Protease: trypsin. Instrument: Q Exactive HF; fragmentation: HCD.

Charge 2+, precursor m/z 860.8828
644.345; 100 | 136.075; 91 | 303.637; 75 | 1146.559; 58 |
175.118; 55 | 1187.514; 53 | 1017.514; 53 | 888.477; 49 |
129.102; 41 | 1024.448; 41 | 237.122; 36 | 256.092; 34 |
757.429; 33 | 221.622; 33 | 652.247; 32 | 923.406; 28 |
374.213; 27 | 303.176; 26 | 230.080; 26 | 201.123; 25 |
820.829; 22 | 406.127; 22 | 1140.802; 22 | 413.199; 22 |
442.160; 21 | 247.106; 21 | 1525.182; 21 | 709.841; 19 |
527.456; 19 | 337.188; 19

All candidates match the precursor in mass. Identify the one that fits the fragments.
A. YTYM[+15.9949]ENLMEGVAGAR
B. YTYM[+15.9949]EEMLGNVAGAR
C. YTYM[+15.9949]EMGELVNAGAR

B - YTYM[+15.9949]EEMLGNVAGAR. Matched b and y ions by option: 5 for A, 8 for B and 5 for C.

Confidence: 99%
Assigned peaks: immonium Y at 136.075, y1 at 175.118, a2 at 237.122, b2-H2O at 247.106, y3 at 303.176, y4 at 374.213, int M[+15.9949]EE at 406.127, y7 at 644.345, y8 at 757.429, y9 at 888.477, y10 at 1017.514, y11 at 1146.559